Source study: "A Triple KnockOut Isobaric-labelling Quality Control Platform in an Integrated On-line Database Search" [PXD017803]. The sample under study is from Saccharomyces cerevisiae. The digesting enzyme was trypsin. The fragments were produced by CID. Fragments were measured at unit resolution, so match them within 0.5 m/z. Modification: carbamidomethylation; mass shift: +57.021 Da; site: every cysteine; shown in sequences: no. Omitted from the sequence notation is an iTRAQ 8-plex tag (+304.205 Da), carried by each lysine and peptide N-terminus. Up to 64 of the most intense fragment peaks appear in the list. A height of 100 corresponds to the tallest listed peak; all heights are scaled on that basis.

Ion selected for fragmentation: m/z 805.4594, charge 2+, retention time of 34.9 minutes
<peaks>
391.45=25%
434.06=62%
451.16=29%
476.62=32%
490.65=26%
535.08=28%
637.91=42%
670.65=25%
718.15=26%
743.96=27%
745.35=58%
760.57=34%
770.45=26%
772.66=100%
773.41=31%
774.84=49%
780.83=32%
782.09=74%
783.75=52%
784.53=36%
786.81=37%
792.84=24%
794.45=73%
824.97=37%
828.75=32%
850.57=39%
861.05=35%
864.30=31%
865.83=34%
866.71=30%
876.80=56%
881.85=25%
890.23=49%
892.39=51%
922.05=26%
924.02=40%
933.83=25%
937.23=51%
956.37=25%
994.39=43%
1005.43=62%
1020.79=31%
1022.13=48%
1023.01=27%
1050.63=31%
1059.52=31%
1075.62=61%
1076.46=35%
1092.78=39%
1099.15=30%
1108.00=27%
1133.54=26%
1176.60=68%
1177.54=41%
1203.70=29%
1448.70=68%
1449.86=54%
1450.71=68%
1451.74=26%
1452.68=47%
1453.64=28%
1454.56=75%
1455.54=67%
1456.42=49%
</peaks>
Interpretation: ETPIFLESLTR 0.90
Molecular formula: C66[13C]7H120N17[15N]O22
Calculated monoisotopic mass: 1608.9030 Da
Mass error: +0.8 ppm
Matched intensity: 20%
Cleavages seen: 5 of 10
Protein's organism: Saccharomyces cerevisiae
Precursor neutral mass: 1608.904 Da
Order taken from the database: P3-I4, E7-R11
Identified fragments: 434.06 b1 | 535.08 b2 | 718.15 y6 | 745.35 b4 | 892.39 b5 | 1005.43 b6 | 1075.62 y9 | 1076.46 y9 iso1 | 1176.60 y10 | 1177.54 y10 iso1 | 1203.70 b8-H2O